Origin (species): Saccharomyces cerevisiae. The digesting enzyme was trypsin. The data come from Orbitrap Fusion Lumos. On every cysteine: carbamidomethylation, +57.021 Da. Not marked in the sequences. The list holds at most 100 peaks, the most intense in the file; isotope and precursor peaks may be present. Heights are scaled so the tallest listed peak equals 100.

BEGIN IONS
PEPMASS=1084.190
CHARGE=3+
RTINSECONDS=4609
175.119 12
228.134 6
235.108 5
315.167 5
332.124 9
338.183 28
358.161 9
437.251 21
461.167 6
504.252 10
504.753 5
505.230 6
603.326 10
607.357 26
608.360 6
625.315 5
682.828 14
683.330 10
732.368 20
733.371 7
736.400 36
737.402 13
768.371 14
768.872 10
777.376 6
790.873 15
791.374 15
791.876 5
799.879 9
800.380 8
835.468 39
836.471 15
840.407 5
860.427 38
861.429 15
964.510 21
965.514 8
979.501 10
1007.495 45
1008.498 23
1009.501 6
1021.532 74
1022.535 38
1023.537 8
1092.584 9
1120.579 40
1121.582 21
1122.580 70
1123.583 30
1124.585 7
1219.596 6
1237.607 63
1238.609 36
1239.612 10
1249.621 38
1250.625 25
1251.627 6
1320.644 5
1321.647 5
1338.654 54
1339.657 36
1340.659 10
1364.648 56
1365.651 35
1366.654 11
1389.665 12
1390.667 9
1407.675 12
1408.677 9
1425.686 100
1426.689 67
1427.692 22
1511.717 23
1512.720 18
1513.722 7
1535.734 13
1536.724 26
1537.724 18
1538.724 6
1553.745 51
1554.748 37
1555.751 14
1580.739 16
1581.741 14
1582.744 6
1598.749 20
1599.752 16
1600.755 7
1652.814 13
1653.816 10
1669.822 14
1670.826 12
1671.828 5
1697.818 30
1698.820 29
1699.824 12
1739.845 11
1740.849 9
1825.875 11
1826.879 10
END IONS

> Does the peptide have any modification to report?
Yes. To report: acetylation on K24.

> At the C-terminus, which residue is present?
Arginine [R].

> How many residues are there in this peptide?
Length: 27 residues.

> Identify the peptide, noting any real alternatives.
VREAFEQFLEDFSVQSTDTGEVEK[Acetyl]VYR
Match confidence: 0.90
Other contenders: nothing close

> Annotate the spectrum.
  175.119 y1+
  338.183 y2+
  437.251 y3+
  607.357 y4+
  736.400 y5+
  835.468 y6+
  964.510 y7+
  1021.532 y8+
  1122.580 y9+
  1237.607 y10+
  1338.654 y11+
  1425.686 y12+
  1553.745 y13+
  777.376 y13++
  1652.814 y14+
  1739.845 y15+
  603.326 b5+
  732.368 b6+
  860.427 b7+
  1007.495 b8+
  504.252 b8++
  1120.579 b9+
  1249.621 b10+
  625.315 b10++
  1364.648 b11+
  682.828 b11++
  1511.717 b12+
  1598.749 b13+
  799.879 b13++
  1697.818 b14+
  1825.875 b15+
  1219.596 y10-H2O+
  1320.644 y11-H2O+
  1535.734 y13-H2O+
  1536.724 y13-NH3+
  768.371 y13-H2O++
  1580.739 b13-H2O+
  790.873 b13-H2O++
  840.407 b14-H2O++
  979.501 a8+
  1092.584 a9+
  1669.822 a14+
  228.134 int. VQ
  235.108 int. FS
  315.167 int. SVQ
  358.161 int. LED
  505.230 int. FLED
  504.753 b8++ isotope
  608.360 y4+ isotope
  683.330 b11++ isotope
  733.371 b6+ isotope
  737.402 y5+ isotope
  768.872 y13-H2O++ isotope
  791.374 b13-H2O++ isotope
  791.876 b13-H2O++ 2nd isotope
  800.380 b13++ isotope
  836.471 y6+ isotope
  861.429 b7+ isotope
  965.514 y7+ isotope
  1008.498 b8+ isotope
  1009.501 b8+ 2nd isotope
  1022.535 y8+ isotope
  1023.537 y8+ 2nd isotope
  1121.582 b9+ isotope
  1123.583 y9+ isotope
  1124.585 y9+ 2nd isotope
  1238.609 y10+ isotope
  1239.612 y10+ 2nd isotope
  1250.625 b10+ isotope
  1251.627 b10+ 2nd isotope
  1321.647 y11-H2O+ isotope
  1339.657 y11+ isotope
  1340.659 y11+ 2nd isotope
  1365.651 b11+ isotope
  1366.654 b11+ 2nd isotope
  1426.689 y12+ isotope
  1427.692 y12+ 2nd isotope
  1512.720 b12+ isotope
  1513.722 b12+ 2nd isotope
  1537.724 y13-NH3+ isotope
  1538.724 y13-NH3+ 2nd isotope
  1554.748 y13+ isotope
  1555.751 y13+ 2nd isotope
  1581.741 b13-H2O+ isotope
  1582.744 b13-H2O+ 2nd isotope
  1599.752 b13+ isotope
  1600.755 b13+ 2nd isotope
  1653.816 y14+ isotope
  1670.826 a14+ isotope
  1671.828 a14+ 2nd isotope
  1698.820 b14+ isotope
  1699.824 b14+ 2nd isotope
  1740.849 y15+ isotope
  1826.879 b15+ isotope

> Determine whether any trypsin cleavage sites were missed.
Yes, 1: after R2.